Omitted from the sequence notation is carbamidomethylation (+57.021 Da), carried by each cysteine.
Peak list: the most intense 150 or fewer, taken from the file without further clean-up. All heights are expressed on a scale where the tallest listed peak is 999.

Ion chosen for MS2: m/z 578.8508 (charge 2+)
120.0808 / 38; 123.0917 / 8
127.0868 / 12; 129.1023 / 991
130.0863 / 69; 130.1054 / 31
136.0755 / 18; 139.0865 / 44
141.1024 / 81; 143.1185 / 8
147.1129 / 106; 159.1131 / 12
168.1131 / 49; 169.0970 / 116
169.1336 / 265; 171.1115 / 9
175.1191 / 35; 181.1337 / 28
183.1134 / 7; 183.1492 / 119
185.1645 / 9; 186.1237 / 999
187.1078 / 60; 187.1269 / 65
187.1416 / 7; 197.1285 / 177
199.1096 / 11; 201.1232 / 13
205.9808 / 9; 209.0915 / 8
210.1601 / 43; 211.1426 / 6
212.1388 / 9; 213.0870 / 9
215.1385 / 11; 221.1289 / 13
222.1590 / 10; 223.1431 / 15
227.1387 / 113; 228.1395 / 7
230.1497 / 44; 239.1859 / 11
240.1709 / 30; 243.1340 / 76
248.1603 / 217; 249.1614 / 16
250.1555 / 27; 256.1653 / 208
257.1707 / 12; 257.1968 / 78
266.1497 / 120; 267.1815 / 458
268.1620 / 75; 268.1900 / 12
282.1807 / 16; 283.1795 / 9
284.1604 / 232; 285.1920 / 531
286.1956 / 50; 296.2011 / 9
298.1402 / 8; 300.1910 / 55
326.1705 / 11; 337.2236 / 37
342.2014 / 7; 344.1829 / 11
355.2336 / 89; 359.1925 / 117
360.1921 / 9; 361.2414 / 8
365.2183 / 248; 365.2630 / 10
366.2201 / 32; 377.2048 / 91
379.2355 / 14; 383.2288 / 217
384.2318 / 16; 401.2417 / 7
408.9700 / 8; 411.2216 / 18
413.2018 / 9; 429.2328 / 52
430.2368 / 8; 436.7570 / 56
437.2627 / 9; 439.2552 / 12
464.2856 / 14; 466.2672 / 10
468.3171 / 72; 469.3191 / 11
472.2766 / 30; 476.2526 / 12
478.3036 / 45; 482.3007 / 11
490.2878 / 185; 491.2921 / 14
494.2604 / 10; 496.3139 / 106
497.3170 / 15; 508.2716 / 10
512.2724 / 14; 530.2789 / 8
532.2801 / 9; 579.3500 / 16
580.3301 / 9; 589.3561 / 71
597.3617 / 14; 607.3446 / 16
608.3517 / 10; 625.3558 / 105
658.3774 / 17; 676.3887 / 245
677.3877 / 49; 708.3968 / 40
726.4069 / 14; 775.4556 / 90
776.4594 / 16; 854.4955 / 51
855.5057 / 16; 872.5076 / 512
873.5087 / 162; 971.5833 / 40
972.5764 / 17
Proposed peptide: GKVPVSVLETK
Confidence: firm, 99%
Calculated monoisotopic mass: 1155.6863 Da
Precursor mass error: +0.6 ppm
Explained intensity: 82%
Protein match: Trigger factor (tig, Q73M39)
Organism: Treponema denticola
Measured neutral mass: 1155.687 Da
Stretches of unproven order: G1-K2
Assignments:
129.1023: y_1-H2O
130.0863: y_1-NH3
130.1054: y_1-H2O M+1
147.1129: y_1
159.1131: int(VS-CO)
168.1131: b_2-H2O
169.0970: b_2-NH3
169.1336: int(VP-CO)
186.1237: b_2
187.1078: int(VS)
187.1269: b_2 M+1
197.1285: int(VP)
215.1385: int(LE-CO)
230.1497: y_2-H2O
243.1340: int(LE)
248.1603: y_2
249.1614: y_2 M+1
257.1968: a_3
266.1497: int(PVS-H2O)
267.1815: b_3-H2O
282.1807: int(SVL-H2O)
284.1604: int(PVS)
285.1920: b_3
286.1956: b_3 M+1
300.1910: int(SVL)
326.1705: int(LET-H2O)
342.2014: int(VLE)
344.1829: int(LET)
359.1925: y_3-H2O
360.1921: y_3-H2O M+1
365.2183: b_4-NH3
366.2201: b_4-NH3 M+1
377.2048: y_3
383.2288: int(VPVS)
384.2318: int(VPVS) M+1
429.2328: int(SVLE)
430.2368: int(SVLE) M+1
436.7570: y_8^2+
437.2627: y_8^2+ M+1
464.2856: b_5-NH3
472.2766: y_4-H2O
490.2878: y_4
491.2921: y_4 M+1
496.3139: int(PVSVL)
497.3170: int(PVSVL) M+1
589.3561: y_5
625.3558: int(PVSVLE)
658.3774: y_6-H2O
676.3887: y_6
677.3877: y_6 M+1
775.4556: y_7
776.4594: y_7 M+1
854.4955: y_8-H2O
855.5057: y_8-H2O M+1
872.5076: y_8
873.5087: y_8 M+1
971.5833: y_9

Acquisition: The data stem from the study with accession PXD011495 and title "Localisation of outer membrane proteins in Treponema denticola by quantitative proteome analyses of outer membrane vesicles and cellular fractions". Species of origin: Treponema denticola ATCC 35405. Sample details: strain: ATCC 35405. The proteins had been digested by trypsin. Source instrument: Q Exactive.